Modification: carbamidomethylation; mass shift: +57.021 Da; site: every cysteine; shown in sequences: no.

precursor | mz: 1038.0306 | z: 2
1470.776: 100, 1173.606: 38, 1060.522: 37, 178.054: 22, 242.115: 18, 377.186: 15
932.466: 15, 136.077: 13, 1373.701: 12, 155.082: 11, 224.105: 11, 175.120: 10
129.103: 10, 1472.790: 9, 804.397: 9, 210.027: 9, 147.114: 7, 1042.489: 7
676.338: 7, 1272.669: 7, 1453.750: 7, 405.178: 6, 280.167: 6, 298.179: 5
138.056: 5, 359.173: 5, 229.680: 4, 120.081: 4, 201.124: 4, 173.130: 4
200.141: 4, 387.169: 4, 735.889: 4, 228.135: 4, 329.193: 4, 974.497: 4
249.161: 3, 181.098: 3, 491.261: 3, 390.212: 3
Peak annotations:
y13+ 1470.776
y10+ 1173.606
y9+ 1060.522
internal SPG 242.115
y8+ 932.466
imm. Y 136.077
internal PG 155.082
internal SPG-H2O 224.105
y1+ 175.120
y7+ 804.397
y6+ 676.338
y11+ 1272.669
y13-NH3+ 1453.750
internal PGSY 405.178
b3-H2O+ 280.167
b3+ 298.179
b2+ 201.124
a2+ 173.130
y13++ 735.889
y4+ 491.261
y3+ 390.212
Best candidate: LSPGSYPTVIQQQNATSQR - 99%
Elemental formula: C88H143N27O31 | Calculated monoisotopic mass: 2074.0443 Da | Mass error: +1.1 ppm | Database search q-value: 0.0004 | Protein match: Nuclear factor of activated T-cells, cytoplasmic 2 (NFATC2, Q13469) | Observed mass: 2074.047 Da | Order taken from the database: L1-S2, G4-Y6, P7-T8, N14-A15, S17-Q18

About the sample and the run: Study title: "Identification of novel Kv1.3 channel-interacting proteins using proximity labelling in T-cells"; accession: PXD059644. Derived from Homo sapiens. Protease used: trypsin. Instrument | Q Exactive. The software merged each recognised isotope cluster into one peak at charge 1.